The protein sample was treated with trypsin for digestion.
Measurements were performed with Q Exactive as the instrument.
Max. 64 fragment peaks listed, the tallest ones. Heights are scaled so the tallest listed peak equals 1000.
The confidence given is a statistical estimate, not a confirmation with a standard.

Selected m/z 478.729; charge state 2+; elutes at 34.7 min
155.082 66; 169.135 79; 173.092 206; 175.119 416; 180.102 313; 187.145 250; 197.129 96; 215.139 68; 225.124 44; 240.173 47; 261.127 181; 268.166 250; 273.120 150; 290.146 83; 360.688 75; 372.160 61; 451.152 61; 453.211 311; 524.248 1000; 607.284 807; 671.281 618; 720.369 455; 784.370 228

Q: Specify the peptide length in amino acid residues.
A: Its length is 8 residues.

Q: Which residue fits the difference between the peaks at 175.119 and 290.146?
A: With a residue mass of 115.027, aspartate (D) matches the gap of 115.027.

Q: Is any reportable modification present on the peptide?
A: Yes, this peptide has oxidation on M4.

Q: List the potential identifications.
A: ATLM[Oxidation]AYDR - near certain, 99%

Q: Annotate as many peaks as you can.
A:
175.12  y1
290.15  y2
453.21  y3
524.25  y4
671.28  y5
784.37  y6
173.09  b2
273.12  y2-NH3
607.28  y5-CH4SO
720.37  y6-CH4SO
155.08  b2-H2O
268.17  b3-H2O
187.15  internal TL-CO
197.13  internal TL-H2O
215.14  internal TL
261.13  internal LM[Oxidation]